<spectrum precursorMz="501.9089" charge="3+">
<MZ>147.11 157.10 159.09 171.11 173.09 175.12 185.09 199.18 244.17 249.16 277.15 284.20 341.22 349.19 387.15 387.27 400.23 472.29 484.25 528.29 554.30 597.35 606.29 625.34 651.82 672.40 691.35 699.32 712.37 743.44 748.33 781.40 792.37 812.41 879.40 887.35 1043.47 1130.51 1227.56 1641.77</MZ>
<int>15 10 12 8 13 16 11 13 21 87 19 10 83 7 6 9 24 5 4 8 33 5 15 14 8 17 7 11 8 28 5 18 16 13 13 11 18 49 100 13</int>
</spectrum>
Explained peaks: 147.11 y(1) +K; 244.17 y(2) +P; 341.22 y(3) +P; 171.11 y(3)^2+; 712.37 y(6) +FSH; 1043.47 y(9) +SDE; 1130.51 y(10) +S; 1227.56 y(11) +P; 277.15 b(2) +YL; 249.16 a(2); 157.10 internal-PS-28; 185.09 internal-PS; 387.15 internal-PSSD
Proposed peptides:
#1 YLPSSDEFSHPPK (0.98)
Elemental formula: C69H98N16O22
Theoretical neutral mass: 1502.7042 Da
Precursor mass error: +0.5 ppm
Explained intensity: 56%
Source protein: Gem (Nuclear organelle) associated protein 4 (Gemin4, Q6P6L6)
Location: 189-201
Taxon: Mus musculus

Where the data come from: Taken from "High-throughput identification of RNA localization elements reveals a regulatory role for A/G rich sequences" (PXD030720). organism=Mus musculus. The sample: material: RNA pull-down eluate from differentiated neuronal cell lysate; extract: desthiobiotinylated RNA affinity purification. Peptides were produced with trypsin as the protease. Recorded on Q Exactive HF. The peak lists were processed by MaxQuant, which moves fragments of known charge to their 1+ m/z.